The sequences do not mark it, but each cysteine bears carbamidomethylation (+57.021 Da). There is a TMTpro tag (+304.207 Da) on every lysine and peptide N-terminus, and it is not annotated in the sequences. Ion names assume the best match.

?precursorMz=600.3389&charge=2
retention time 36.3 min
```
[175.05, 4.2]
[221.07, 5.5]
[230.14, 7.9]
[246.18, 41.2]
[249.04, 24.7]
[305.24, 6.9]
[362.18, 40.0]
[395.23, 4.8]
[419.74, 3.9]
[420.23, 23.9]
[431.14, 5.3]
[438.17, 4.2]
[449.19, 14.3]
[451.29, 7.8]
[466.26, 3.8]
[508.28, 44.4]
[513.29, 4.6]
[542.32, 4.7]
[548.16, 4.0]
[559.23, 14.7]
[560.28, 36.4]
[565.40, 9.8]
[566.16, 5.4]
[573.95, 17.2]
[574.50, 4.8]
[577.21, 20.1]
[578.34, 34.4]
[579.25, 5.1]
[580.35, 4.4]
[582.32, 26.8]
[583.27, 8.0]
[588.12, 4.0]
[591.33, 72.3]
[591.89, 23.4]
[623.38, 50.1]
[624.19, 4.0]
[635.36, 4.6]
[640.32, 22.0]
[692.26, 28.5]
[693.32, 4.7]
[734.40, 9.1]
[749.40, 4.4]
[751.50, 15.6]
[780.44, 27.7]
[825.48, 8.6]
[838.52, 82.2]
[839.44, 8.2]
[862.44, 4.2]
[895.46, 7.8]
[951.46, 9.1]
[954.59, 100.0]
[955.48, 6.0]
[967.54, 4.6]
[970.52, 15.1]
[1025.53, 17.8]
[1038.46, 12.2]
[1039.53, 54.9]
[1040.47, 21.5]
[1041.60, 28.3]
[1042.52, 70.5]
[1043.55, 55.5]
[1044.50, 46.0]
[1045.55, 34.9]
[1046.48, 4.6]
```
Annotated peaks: y1 (175.05), y2 (246.18), b1 (362.18), y8(2+) (419.74), b3-H2O (542.32), b3 (560.28), precursor-H2O(2+) (591.33), y6 (640.32), b6 (825.48), y8 (838.52), y8 M+1 (839.44), b7 (954.59), b7 M+1 (955.48), b8 (1025.53)
Ranking:
1. GPTPPAEAR [95%]
Mods: only the fixed ones
Error: +0.1 ppm
Matched intensity: 34%
Cleavages seen: 5 of 8
Protein match: 23S rRNA (Guanosine-2'-O-)-methyltransferase rlmB (KY5_3729c, A0A291QB86)
Residues: 30-38
Protein's organism: Streptomyces formicae
Precursor neutral mass: 1198.663 Da
Residues whose order the peaks leave open: P2-T3, P4-A6

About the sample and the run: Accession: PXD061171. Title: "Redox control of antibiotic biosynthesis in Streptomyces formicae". The sample was prepared from Streptomyces formicae. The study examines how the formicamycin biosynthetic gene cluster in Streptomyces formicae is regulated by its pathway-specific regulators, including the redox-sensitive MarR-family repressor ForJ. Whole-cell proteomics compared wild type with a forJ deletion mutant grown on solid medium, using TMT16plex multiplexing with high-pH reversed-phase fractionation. Recorded for this sample: material: whole-cell biomass; medium: SFM agar; time: 5 days growth. Digestion: trypsin. Fragmentation was carried out by CID, with Orbitrap Eclipse as the instrument. The fragment scans are low resolution (about ±0.5 m/z).